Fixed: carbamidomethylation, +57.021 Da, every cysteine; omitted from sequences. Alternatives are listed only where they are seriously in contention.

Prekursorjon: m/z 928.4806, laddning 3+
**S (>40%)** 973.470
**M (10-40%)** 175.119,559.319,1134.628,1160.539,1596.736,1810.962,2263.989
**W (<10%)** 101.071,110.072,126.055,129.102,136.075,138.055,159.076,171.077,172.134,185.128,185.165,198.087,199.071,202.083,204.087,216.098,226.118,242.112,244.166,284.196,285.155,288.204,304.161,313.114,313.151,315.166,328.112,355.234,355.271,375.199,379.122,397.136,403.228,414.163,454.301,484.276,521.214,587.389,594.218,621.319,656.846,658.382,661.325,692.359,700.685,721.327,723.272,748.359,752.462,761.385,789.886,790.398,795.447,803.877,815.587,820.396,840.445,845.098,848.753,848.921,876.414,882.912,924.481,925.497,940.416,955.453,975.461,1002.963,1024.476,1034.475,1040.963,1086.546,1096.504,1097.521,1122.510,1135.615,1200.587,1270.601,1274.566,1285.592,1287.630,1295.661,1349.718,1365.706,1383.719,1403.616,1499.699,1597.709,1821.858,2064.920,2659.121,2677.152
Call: KLLGPSGVSSGNSGAALSNLPQSSQAAER
How sure: confident, 99%
Modifications: none; Monoisotopic mass: 2782.4209 Da; Matched intensity: 41%; Bond coverage: 15 of 28; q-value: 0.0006; Source protein: Peroxisomal membrane protein PEX16 (Tb09.160.4700, Q38ET6); Taxon: Trypanosoma brucei
Marked peaks: y1 at 175.119, y2 at 304.161, y3 at 375.199, y6 at 661.325, y7 at 748.359, y8 at 876.414, y9 at 973.470, y10 at 1086.546, y11 at 1200.587, y12 at 1287.630, b3 at 355.271, b8 at 752.462, b14++ at 621.319, b15++ at 656.846, b16 at 1383.719, b16++ at 692.359, b20 at 1810.962, y9-H2O at 955.453, y12-NH3 at 1270.601, b15-NH3 at 1295.661, b16-H2O at 1365.706, b19-H2O++ at 840.445, SGA-H2O internal at 198.087, SGA internal at 216.098, GPS internal at 242.112, LLG internal at 284.196, PQS internal at 313.151, LSN internal at 315.166, imm Q at 101.071

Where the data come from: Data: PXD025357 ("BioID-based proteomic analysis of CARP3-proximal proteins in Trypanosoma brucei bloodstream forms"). The sample under study is from Trypanosoma brucei. Experimental condition: material: cells; time: bloodstream form. The digesting enzyme was trypsin. Spectrometer: Q Exactive. Note that fragments of known charge are reported as if singly charged.